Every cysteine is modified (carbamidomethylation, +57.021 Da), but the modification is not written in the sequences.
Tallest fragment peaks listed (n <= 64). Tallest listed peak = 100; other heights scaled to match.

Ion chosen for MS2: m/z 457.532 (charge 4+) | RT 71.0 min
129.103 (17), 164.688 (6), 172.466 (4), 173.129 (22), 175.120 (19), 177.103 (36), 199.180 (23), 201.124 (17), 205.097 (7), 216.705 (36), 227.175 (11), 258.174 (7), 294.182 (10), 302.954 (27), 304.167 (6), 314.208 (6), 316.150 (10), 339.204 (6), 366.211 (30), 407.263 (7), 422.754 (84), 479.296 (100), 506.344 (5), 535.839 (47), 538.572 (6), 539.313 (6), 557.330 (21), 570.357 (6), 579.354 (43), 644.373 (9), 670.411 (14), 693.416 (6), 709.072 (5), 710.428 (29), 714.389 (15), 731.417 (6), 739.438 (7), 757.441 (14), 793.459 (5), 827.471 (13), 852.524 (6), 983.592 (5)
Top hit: IKTVDISLILSEAIRR [0.99]
Modified residues: none
Calculated mass: 1826.0989 Da
Intensity explained: 70%
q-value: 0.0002
Source protein: Phosphoribosyl pyrophosphate synthase-associated protein 1 (PRPSAP1, Q14558)
Position in protein: 323-338
Order not fixed by the main ion series: I1-K2, T3-V4, S11-E12, A13-R15
Annotation:
129.103 17 ?
164.688 6 ?
172.466 4 ?
173.129 22 TV-CO internal
175.120 19 y1
177.103 36 ?
199.180 23 LI-CO internal
201.124 17 TV internal
205.097 7 ?
216.705 36 ?
227.175 11 LI internal
258.174 7 y4++
294.182 10 ?
302.954 27 ?
304.167 6 ?
314.208 6 ISL internal
316.150 10 TVD internal
339.204 6 ?
366.211 30 y6++
407.263 7 ?
422.754 84 y7++
479.296 100 y8++
506.344 5 ?
535.839 47 y9++
538.572 6 ?
539.313 6 b5-H2O
557.330 21 b5
570.357 6 ?
579.354 43 y10++
644.373 9 ?
670.411 14 b6
693.416 6 y12++
709.072 5 ?
710.428 29 ?
714.389 15 y6-NH3
731.417 6 y6
739.438 7 b7-H2O
757.441 14 b7
793.459 5 y14++
827.471 13 y7-NH3
852.524 6 b8-H2O
983.592 5 ?

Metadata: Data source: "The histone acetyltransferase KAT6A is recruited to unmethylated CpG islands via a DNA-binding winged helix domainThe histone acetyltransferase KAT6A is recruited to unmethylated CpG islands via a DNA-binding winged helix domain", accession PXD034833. The biological material was derived from Homo sapiens. Experimental condition: strain: HEK293; material: cells; extract: FLAG immunoprecipitation. The proteins had been digested by trypsin. Precursors were fragmented using HCD; instrument: Q Exactive HF.